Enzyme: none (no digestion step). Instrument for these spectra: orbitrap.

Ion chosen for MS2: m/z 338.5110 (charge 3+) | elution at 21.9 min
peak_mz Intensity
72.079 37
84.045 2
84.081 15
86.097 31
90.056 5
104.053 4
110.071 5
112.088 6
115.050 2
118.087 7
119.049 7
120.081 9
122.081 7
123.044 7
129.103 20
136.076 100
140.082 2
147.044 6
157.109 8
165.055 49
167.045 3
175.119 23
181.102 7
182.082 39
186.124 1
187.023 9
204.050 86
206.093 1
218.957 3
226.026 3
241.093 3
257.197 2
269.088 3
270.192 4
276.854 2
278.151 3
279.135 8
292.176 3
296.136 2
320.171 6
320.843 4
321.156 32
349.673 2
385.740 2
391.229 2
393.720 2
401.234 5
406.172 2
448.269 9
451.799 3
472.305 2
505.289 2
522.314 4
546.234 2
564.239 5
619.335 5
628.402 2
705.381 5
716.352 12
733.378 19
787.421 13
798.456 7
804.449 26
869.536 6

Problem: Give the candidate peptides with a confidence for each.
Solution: RYKGNGGVY
Assignment confidence: near certain
Competing matches: -

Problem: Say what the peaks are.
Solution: 136.076 Imm-Y; 182.082 y1+; 733.378 b7+; 84.081 Imm-K-NH3; 716.352 b7-NH3+; 448.269 b3+; 112.088 Imm-R-NH3; 320.171 b2+; 619.335 b5+; 705.381 a7+; 292.176 a2+; 505.289 b4+

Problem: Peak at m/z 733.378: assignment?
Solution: For m/z 733.378, the assignment is b7+: the first 7 residues (RYKGNGG), charge 1+.

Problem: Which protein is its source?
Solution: Dolichol-phosphate mannosyltransferase subunit 1 (DPM1, O60762), residues 147 to 155.

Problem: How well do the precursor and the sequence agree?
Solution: From the calculated m/z, 338.5103, an error of +2.1 ppm follows.